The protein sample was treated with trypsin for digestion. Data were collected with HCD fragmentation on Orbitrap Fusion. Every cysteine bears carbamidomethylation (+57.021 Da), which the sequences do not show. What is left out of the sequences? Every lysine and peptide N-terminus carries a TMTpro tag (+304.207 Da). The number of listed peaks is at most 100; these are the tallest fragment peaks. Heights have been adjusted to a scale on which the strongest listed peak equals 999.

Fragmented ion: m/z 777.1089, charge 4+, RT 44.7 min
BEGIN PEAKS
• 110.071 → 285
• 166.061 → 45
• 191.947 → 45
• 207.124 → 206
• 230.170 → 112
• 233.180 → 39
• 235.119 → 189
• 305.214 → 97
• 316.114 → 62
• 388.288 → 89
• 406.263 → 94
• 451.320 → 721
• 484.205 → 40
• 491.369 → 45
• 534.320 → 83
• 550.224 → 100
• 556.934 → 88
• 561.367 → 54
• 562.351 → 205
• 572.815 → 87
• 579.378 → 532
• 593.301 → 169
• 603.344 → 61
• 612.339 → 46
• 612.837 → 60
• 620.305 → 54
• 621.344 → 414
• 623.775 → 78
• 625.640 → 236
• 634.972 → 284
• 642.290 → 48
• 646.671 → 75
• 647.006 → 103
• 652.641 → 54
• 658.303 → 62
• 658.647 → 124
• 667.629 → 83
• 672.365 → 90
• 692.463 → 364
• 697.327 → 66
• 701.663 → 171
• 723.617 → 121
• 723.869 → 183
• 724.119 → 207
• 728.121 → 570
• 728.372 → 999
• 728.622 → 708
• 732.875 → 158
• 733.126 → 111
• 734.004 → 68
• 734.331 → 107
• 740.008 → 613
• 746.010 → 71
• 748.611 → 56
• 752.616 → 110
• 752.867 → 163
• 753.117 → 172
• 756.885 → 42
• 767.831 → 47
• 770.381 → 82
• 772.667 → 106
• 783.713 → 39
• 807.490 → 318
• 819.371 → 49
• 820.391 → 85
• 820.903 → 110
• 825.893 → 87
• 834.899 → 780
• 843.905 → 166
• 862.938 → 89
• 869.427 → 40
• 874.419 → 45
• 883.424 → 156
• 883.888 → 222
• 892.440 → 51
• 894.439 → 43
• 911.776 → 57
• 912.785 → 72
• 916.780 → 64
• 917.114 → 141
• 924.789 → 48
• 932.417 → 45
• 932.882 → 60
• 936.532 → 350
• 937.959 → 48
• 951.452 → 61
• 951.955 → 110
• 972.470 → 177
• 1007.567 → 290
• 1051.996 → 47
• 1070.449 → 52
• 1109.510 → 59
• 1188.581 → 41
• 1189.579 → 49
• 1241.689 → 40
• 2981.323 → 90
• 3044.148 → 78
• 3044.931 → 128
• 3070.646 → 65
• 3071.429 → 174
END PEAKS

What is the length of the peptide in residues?
21 residues.

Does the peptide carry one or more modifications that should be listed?
Yes, specifically phosphorylation on S3 and phosphorylation on S4.

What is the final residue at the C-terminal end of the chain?
It is lysine (K).

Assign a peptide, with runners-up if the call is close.
TQS(ph)S(ph)GQDGRPQEEPHAEDLQK
How sure: near certain, 99%

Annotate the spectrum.
110.071 immonium H, 305.214 intact tag, 316.114 int(AED), 406.263 b1, 451.320 y1, 484.205 int(PQEE), 534.320 b2, 550.224 int(PHAED), 561.367 y2-18, 562.351 y2-17, 572.815 y7(2+), 579.378 y2, 603.344 b3-98, 612.339 y8-18(2+), 612.837 y8-17(2+), 621.344 y8(2+), 642.290 b9-98(2+), 646.671 y14(3+), 647.006 y14(3+) iso1, 692.463 y3, 752.616 precursor-98(4+), 752.867 precursor-98(4+) iso1, 753.117 precursor-98(4+) iso2, 807.490 y4, 819.371 b12-98(2+), 862.938 y12(2+), 883.888 b13-98(2+), 932.417 b14-98(2+), 932.882 b13(2+), 936.532 y5, 1007.567 y6, 1070.449 b7-98, 1241.689 y8

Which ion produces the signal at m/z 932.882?
Ion: b13(2+). m/z: 932.882. Corresponds to the first 13 residues (TQSSGQDGRPQEE), charge 2+.

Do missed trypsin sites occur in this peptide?
None.

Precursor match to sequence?
The computed m/z is 777.1097; the error is therefore -1.1 ppm.

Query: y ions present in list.
y1, y2, y3, y4, y5, y6, y7, y8, y12 and y14.